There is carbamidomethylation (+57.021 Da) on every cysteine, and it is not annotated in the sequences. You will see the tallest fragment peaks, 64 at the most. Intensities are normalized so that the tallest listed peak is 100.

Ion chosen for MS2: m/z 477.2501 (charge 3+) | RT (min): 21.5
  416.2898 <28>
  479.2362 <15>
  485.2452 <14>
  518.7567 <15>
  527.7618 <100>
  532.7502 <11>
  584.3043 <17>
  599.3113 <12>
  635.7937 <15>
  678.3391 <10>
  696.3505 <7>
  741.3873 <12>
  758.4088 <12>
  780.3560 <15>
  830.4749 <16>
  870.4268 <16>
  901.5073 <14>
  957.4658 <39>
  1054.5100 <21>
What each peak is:
527.76 y9 2+
957.47 y8
1054.51 y9
584.30 y10 2+
870.43 y7
518.76 y9-H2O 2+
479.24 y8 2+
741.39 y6
Peptide call: YVLPSEDHTIQK
Confidence: 0.90
Mods: none | Formula: C64H100N16O21 | Precursor error: +2.5 ppm | Explained intensity: 60% | Bonds covered: 5 of 11 | Neutral mass: 1428.728 Da | Residues whose order the peaks leave open: Y1-V2, D7-K12

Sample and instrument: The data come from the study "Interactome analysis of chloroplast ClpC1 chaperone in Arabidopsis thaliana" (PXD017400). Species of origin: Arabidopsis thaliana. Experimental condition: material: rosette leaf, StrepTactin affinity eluate. Protease for the digest: trypsin. Instrument used: Q Exactive.